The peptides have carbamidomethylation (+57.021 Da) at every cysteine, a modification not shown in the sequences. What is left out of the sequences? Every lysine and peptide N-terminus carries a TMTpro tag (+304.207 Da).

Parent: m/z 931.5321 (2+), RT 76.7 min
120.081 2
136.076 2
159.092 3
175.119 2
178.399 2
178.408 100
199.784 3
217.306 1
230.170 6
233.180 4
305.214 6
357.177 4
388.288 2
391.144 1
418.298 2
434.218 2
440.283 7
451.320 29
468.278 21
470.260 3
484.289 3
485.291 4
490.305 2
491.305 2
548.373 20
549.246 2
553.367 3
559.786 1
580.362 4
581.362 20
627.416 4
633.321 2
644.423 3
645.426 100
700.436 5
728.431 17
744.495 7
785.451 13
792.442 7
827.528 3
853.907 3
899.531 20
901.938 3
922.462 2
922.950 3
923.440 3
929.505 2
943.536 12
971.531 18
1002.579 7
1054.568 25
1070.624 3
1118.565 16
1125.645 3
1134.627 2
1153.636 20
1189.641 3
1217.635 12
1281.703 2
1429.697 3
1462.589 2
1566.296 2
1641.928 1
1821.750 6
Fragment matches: y(1) (451.32); y(2) (548.37); y(3) (645.43); y(4) (744.50); y(7) (1134.63); y(8) (1281.70); b(1) (468.28); b(2) (581.36); b(3) (728.43); b(4) (785.45); b(5) (971.53); b(6) (1118.57); b(7) (1217.64); y(3)-H2O (627.42); y(5)-CH4SO (827.53); b(6)-CH4SO (1054.57); b(7)-CH4SO (1153.64); a(1) (440.28); a(2) (553.37); a(3) (700.44); a(5) (943.54); a(7) (1189.64); parent-CH4SO++ (899.53); int. GWM(+15.99) (391.14); Imm-F (120.08); Imm-Y (136.08); Imm-W (159.09); intact tag (305.21)
Candidate: YLFGWM(+15.99)VPPK 99%
PTMs: oxidation on M6; Chemical formula: C79[13C]14H138N14[15N]4O19S; Theoretical neutral mass: 1861.0457 Da; Explained intensity: 66%; Bond coverage: 9 of 9; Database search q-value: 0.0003; Protein: Delta(24)-sterol reductase (DHCR24, Q15392); Location: 353-362; Organism: Homo sapiens

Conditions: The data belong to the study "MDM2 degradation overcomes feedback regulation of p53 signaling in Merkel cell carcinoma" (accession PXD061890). Material from Homo sapiens was analysed. Proteolytic enzyme: trypsin. These are HCD spectra acquired on Orbitrap Fusion Lumos.